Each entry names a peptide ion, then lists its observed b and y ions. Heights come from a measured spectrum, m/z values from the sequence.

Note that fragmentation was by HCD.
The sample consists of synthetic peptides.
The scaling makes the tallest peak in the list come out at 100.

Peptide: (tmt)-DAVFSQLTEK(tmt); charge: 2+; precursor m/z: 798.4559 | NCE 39
(416.234,100) b(2)
(345.197,83) b(1)
(515.303,70) b(3)
(376.276,58) y(1)
(662.371,28) b(4)
(606.366,27) y(3)
(505.318,21) y(2)
(877.462,18) b(6)
(719.450,16) y(4)
(749.403,15) b(5)
(934.541,14) y(6)
(1081.609,13) y(7)
(990.546,8) b(7)
(847.509,6) y(5)
(1251.715,5) y(9)
(1091.593,4) b(8)
(1180.677,3) y(8)
(1220.636,3) b(9)

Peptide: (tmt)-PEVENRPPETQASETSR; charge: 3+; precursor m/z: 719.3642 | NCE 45
(456.266,100) b(2)
(175.119,92) y(1)
(1202.565,86) y(11)
(555.334,58) b(3)
(684.377,53) b(4)
(879.417,44) y(8)
(363.199,42) y(3)
(1105.512,42) y(10)
(798.419,34) b(5)
(650.310,26) y(6)
(553.260,20) y(10)^2+
(579.273,20) y(5)
(778.369,17) y(7)
(1008.459,17) y(9)
(262.151,16) y(2)
(639.338,15) b(9)^2+
(601.786,14) y(11)^2+
(736.858,14) y(13)^2+
(753.891,14) b(11)^2+
(991.487,14) b(16)^2+
(477.764,13) b(6)^2+
(492.241,8) y(4)
(689.862,7) b(10)^2+
(789.410,6) b(12)^2+
(832.926,6) b(13)^2+
(897.447,6) b(14)^2+
(801.379,5) y(14)^2+
(850.914,5) y(15)^2+
(954.521,4) b(6)
(915.435,3) y(16)^2+
(327.223,2) b(1)

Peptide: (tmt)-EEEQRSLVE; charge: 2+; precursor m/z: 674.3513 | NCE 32
(600.825,100) b(8)^2+
(617.298,46) b(3)
(551.291,41) b(7)^2+
(731.405,40) y(6)
(451.232,26) b(5)^2+
(989.490,20) y(8)
(860.447,17) y(7)
(359.213,16) b(1)
(488.255,16) b(2)
(247.129,15) y(2)
(745.357,11) b(4)
(1101.574,11) b(7)
(494.749,9) b(6)^2+
(148.060,7) y(1)
(495.249,6) y(8)^2+

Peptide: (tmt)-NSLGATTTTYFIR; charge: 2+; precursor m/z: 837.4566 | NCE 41
(175.119,100) y(1)
(431.245,63) b(2)
(344.213,59) b(1)
(672.388,46) b(5)
(601.351,45) b(4)
(544.329,35) b(3)
(773.435,30) b(6)
(1130.584,18) y(10)
(288.203,12) y(2)
(874.483,12) b(7)
(435.271,11) y(3)
(598.335,11) y(4)
(699.382,9) y(5)
(975.531,9) b(8)
(1076.578,9) b(9)
(1243.668,9) y(11)
(901.478,8) y(7)
(800.430,7) y(6)
(1002.525,7) y(8)
(1330.700,7) y(12)
(1073.563,5) y(9)
(1239.642,3) b(10)

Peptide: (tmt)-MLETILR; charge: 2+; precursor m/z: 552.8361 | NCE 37
(175.119,100) y(1)
(704.385,81) b(4)
(817.469,52) b(5)
(603.337,41) b(3)
(502.335,26) y(4)
(744.461,26) y(6)
(930.553,22) b(6)
(361.211,19) b(1)
(474.295,15) b(2)
(631.377,7) y(5)
(288.203,4) y(2)